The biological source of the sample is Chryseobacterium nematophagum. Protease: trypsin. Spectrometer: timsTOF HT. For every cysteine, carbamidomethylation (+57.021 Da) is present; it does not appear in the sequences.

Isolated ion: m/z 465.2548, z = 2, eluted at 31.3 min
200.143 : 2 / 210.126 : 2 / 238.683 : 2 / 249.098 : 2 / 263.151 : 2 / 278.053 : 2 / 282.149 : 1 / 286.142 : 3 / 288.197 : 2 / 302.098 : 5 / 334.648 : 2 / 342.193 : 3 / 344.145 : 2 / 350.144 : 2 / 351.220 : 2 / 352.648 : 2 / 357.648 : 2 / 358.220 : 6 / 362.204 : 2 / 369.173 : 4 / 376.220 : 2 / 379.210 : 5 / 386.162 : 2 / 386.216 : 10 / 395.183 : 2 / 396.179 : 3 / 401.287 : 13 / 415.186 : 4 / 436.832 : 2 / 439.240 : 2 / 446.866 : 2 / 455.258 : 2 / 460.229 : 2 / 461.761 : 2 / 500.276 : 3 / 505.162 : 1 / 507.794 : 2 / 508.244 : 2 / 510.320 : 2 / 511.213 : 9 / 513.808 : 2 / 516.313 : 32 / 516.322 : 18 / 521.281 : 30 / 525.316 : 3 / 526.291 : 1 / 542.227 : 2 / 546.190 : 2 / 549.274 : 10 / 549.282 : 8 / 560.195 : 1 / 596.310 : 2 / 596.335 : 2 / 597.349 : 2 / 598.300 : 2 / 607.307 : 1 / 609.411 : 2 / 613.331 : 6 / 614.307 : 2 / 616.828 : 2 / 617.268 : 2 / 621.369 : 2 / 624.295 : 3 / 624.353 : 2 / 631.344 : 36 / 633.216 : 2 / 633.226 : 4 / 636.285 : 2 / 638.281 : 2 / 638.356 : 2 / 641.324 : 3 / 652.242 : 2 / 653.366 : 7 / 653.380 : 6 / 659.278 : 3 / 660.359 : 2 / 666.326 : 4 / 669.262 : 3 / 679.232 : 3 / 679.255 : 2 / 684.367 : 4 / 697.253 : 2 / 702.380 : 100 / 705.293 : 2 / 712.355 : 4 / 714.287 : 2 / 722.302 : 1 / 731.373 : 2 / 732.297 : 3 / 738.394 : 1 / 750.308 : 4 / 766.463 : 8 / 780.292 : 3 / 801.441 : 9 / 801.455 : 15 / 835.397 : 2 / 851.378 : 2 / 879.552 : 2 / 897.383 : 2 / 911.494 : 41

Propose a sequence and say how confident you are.
QVAN[Deamidated]DLLR
Match probability: 99%

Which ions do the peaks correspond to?
mz,ion
401.287,y3
516.313,y4
631.344,y5
702.380,y6
801.441,y7
613.331,y5-H2O
614.307,y5-NH3
684.367,y6-H2O
210.126,b2-H2O
282.149,b3-NH3
511.213,b5-H2O
624.295,b6-H2O
200.143,a2
286.142,internal VAN[Deamidated]
302.098,internal AN[Deamidated]D
344.145,internal N[Deamidated]DL

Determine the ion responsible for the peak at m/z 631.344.
Identity of m/z 631.344: y5 - the last 5 residues (NDLLR), charge 1+.

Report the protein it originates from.
GEVED domain-containing protein (D1631_15790, A0A3M7TI95), residues 1086 to 1093 (shared; other genes: 1).

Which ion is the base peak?
The peak at m/z 702.380 is y6: the last 6 residues (ANDLLR), charge 1+.

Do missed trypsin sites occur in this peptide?
Zero.